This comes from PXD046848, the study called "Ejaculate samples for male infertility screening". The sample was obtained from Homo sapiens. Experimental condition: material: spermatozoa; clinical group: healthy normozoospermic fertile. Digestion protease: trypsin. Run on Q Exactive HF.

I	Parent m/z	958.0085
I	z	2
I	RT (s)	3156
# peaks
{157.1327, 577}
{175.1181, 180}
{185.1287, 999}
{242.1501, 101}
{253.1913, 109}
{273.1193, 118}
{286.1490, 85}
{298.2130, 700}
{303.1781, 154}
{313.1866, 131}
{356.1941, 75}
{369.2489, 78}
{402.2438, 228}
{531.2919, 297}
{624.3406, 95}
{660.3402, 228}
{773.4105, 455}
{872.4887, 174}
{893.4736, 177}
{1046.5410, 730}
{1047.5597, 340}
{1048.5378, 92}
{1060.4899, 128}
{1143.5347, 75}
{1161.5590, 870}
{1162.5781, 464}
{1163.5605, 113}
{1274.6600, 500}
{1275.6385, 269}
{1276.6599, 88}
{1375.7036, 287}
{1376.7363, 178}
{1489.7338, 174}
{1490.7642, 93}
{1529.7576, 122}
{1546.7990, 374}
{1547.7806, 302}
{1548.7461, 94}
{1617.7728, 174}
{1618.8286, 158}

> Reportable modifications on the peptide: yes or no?
Negative.

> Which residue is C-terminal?
Arginine [R].

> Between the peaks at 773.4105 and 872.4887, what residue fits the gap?
Spacing 99.0782 -> valine (V), residue mass 99.0684.

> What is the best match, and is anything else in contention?
#1 AILAGNTLDSSVLEEVQR: 99%

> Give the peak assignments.
175.12 = y1, 303.18 = y2, 402.24 = y3, 531.29 = y4, 660.34 = y5, 773.41 = y6, 872.49 = y7, 1046.54 = y9, 1161.56 = y10, 1274.66 = y11, 1375.70 = y12, 1489.73 = y13, 1546.80 = y14, 185.13 = b2, 298.21 = b3, 369.25 = b4, 286.15 = y2-NH3, 1529.76 = y14-NH3, 624.34 = b7-NH3, 157.13 = a2, 242.15 = LAG internal, 273.12 = GNT internal, 356.19 = LAGN internal

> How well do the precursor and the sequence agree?
The calculated m/z is 958.0102, so the error is -1.8 ppm.